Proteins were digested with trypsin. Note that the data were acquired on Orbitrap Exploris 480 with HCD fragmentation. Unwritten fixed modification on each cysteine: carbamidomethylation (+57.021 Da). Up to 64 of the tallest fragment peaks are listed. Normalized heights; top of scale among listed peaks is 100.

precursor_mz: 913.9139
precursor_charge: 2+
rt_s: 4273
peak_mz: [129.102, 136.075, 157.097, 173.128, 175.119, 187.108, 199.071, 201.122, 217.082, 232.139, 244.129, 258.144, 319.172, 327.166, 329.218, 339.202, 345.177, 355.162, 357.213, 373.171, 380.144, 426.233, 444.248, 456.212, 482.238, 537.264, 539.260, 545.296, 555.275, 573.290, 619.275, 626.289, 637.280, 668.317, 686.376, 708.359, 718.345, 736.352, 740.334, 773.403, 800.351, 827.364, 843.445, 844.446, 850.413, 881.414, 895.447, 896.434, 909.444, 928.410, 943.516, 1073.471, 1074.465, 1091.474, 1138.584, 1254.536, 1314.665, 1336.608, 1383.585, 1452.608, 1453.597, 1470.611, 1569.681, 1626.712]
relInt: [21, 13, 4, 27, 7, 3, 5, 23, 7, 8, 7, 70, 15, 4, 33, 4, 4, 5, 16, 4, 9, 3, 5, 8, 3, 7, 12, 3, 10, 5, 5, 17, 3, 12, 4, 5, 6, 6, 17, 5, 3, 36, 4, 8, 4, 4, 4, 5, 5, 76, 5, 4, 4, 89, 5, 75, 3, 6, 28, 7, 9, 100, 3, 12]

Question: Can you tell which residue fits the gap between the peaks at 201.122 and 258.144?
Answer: The separation is 57.022, consistent with glycine (G) at residue mass 57.021.

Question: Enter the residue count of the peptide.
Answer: A total of 17 residues.

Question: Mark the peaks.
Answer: {"175.119": "y1 +R", "232.139": "y2 +G", "319.172": "y3 +S", "482.238": "y4 +Y", "539.260": "y5 +G", "626.289": "y6 +S", "740.334": "y7 +N", "827.364": "y8 +S", "928.410": "y9 +T", "1091.474": "y10 +Y", "1254.536": "y11 +Y", "1383.585": "y12 +E", "1470.611": "y13 +S", "1569.681": "y14 +V", "1626.712": "y15 +G", "201.122": "b2 +SL", "258.144": "b3 +G", "357.213": "b4 +V", "444.248": "b5 +S", "573.290": "b6 +E", "736.352": "b7 +Y", "1073.471": "y10-H2O", "1452.608": "y13-H2O", "1453.597": "y13-NH3", "339.202": "b4-H2O", "426.233": "b5-H2O", "555.275": "b6-H2O", "718.345": "b7-H2O", "881.414": "b8-H2O", "173.128": "a2", "329.218": "a4", "545.296": "a6", "708.359": "a7", "129.102": "internal-GV-CO", "157.097": "internal-GV", "187.108": "internal-VS", "199.071": "internal-SE-H2O", "217.082": "internal-SE", "244.129": "internal-GVS", "373.171": "internal-GVSE", "380.144": "internal-SEY", "136.075": "immonium Y", "1074.465": "y10-H2O iso1"}

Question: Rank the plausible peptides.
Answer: SLGVSEYYTSNSGYSGR
Probability correct: 99%

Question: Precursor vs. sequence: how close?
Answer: The calculated m/z is 913.9132, so the error is +0.8 ppm.

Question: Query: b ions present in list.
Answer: b2, b3, b4, b5, b6 and b7.

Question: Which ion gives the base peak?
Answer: Ion: y13. m/z: 1470.611. Corresponds to the last 13 residues (SEYYTSNSGYSGR), charge 1+.

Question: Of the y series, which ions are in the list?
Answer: y1, y2, y3, y4, y5, y6, y7, y8, y9, y10, y11, y12, y13, y14 and y15.